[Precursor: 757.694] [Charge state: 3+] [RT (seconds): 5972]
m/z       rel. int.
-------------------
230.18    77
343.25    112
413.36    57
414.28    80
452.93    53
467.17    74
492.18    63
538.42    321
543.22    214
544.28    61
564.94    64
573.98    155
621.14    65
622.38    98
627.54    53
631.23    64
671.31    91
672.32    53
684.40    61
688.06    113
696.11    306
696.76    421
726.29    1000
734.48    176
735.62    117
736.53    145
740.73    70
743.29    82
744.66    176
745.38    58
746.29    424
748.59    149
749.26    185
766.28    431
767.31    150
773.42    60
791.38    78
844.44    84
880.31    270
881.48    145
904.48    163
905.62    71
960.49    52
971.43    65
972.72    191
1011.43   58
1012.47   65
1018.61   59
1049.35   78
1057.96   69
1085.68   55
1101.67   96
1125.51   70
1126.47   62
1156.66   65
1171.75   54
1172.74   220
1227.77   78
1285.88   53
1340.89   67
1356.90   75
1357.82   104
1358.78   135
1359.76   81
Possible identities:
1) [+229.1629]-NYNIGLNGANMNPSDYER: secure, 99%
Monoisotopic mass: 2270.0589 Da; Share of listed intensity explained: 40%; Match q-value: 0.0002; Protein: alpha-1,3-mannosyl-glycoprotein 2-beta-N-acetylglucosaminyltransferase (PAPYR_8739, A0ABQ8UE42); Organism: Paratrimastix pyriformis; Neutral mass: 2270.060 Da
Explained peaks: 766.28 -> y6+; 696.76 -> b11++; 538.42 -> b8++; 880.31 -> y7+; 749.26 -> y6-NH3+; 734.48 -> b4+; 744.66 -> b12-H2O++; 904.48 -> b6+; 573.98 -> b9++; 767.31 -> y6+ M+1; 881.48 -> y7+ M+1; 791.38 -> b5+; 467.17 -> y3+; 905.62 -> b6+ M+1; 1125.51 -> y9+; 740.73 -> y13++; 621.14 -> b3+; 1126.47 -> y9+ M+1; 684.40 -> y12++; 773.42 -> b5-H2O+; 1018.61 -> b7+; 1011.43 -> y8+; 627.54 -> y11++

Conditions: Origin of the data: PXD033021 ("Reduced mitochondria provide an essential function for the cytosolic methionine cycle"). The sample was taken from Paratrimastix pyriformis. Sample conditions: material: cells; tmt channels: differential centrifugation subcellular fractions (LOPIT). Proteins were subjected to digestion with trypsin. Fragmentation: CID; instrument: Orbitrap Fusion. Fragment tolerance: 0.5 m/z.